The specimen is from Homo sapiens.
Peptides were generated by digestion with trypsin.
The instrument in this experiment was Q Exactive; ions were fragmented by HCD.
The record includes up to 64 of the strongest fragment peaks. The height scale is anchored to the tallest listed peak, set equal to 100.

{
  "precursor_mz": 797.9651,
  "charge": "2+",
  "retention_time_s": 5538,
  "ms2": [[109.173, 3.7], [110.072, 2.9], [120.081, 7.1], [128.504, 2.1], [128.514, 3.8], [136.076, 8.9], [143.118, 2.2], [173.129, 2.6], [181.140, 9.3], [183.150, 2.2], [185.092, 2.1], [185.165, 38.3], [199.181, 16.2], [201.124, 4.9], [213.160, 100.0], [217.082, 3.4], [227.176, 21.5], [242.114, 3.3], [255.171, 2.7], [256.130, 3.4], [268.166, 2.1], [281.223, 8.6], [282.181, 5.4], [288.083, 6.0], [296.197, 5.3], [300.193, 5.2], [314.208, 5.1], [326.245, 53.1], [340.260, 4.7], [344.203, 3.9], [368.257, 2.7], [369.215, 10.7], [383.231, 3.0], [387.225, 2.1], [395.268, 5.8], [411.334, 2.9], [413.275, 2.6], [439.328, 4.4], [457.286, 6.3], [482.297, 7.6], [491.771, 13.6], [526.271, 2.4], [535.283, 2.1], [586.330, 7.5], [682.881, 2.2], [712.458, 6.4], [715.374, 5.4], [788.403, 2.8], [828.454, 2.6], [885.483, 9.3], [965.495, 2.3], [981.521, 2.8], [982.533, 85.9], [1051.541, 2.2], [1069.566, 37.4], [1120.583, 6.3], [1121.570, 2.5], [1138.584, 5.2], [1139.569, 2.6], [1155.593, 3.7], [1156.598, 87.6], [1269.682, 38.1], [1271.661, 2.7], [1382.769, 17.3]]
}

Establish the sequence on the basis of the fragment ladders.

From precursor m/z 797.9651 and charge 2+, the neutral mass comes to 1593.916 Da.

With water plus a proton (19.018) as the starting point, the y ladder from the C-terminus reads:
y1 181.140: +162.122 = R(+6.02)
y2 344.203: +163.063 = Y
y3 457.286: +113.083 = L/I
y4 586.330: +129.044 = E
y5 715.374: +129.044 = E
y6 828.454: +113.080 = L/I
y7 885.483: +57.029 = G
y8 982.533: +97.050 = P
y9 1069.566: +87.033 = S
y10 1156.598: +87.032 = S
y11 1269.682: +113.084 = L/I
y12 1382.769: +113.087 = L/I
Remaining mass between the last y ion and MH+: 212.15 = tentatively L/I + V, order unknown

b ladder, read from the N-terminal end, beginning with a proton (1.007):
b2 213.160: +212.153 = tentatively L/I + V, order unknown
b3 326.245: +113.085 = L/I
b4 439.328: +113.083 = L/I

Combined: [gap 212.153]LLSSPGLEELYR(+6.02). These steps give only the mass of each gap. Any L could be I.

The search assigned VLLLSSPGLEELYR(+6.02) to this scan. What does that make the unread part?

VL accounts for the 212.153 gap (calc. 212.152).
Calculated mass 1593.907 Da; observed 1593.916 Da.

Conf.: almost certain, 99%
Interpreted peaks:
ion	m/z
y_1	181.140
y_2	344.203
y_3	457.286
y_4	586.330
y_5	715.374
y_6	828.454
y_7	885.483
y_8	982.533
y_8²⁺	491.771
y_9	1069.566
y_9²⁺	535.283
y_10	1156.598
y_11	1269.682
y_12	1382.769
b_2	213.160
b_3	326.245
b_4	439.328
y_10-H2O	1138.584
y_10-NH3	1139.569
y_12-H2O²⁺	682.881
a_2	185.165
a_4	411.334
internal LS-CO	173.129
internal SP	185.092
internal LL-CO	199.181
internal LS	201.124
internal LL	227.176
internal SPG	242.114
internal PGL	268.166
internal LLS-H2O	296.197
internal LLS	314.208
internal LLL	340.260
imm Y	136.076